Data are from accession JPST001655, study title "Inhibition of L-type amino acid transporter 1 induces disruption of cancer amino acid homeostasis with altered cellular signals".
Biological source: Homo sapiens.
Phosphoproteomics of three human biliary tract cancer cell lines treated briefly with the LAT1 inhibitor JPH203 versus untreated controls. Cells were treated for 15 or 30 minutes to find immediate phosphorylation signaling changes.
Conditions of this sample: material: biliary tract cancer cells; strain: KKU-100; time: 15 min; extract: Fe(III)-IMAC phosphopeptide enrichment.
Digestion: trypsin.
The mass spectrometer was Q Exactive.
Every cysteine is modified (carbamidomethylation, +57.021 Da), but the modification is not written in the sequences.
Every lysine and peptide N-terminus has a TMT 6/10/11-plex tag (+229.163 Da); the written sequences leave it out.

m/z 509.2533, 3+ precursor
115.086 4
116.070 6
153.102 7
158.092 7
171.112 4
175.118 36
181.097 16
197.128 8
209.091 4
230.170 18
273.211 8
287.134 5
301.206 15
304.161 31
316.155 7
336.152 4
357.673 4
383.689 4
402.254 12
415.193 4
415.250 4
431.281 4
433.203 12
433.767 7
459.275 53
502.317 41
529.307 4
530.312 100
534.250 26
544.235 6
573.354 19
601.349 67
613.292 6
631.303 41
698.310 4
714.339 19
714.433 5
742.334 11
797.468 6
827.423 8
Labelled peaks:
175.118: y1
304.161: y2
433.203: y3
534.250: y4
631.303: y5
316.155: y5^2
301.206: b1
402.254: b2
459.275: b3
530.312: b4
601.349: b5
714.433: b6
158.092: y1-NH3
287.134: y2-NH3
415.193: y3-H2O
613.292: y5-H2O
714.339: y6-H3PO4
357.673: y6-H3PO4^2
827.423: y7-H3PO4
797.468: b7-H3PO4
273.211: a1
431.281: a3
502.317: a4
573.354: a5
230.170: whole tag
Sequence: ATGAALT[Phospho]PTEER
Probability: 0.99
Modified residues: phosphorylation on T7; Chemical formula: C58[13C]4H106N16[15N]O25P; Intensity explained: 85%; Source protein: Unconventional myosin-IXb (MYO9B, Q13459)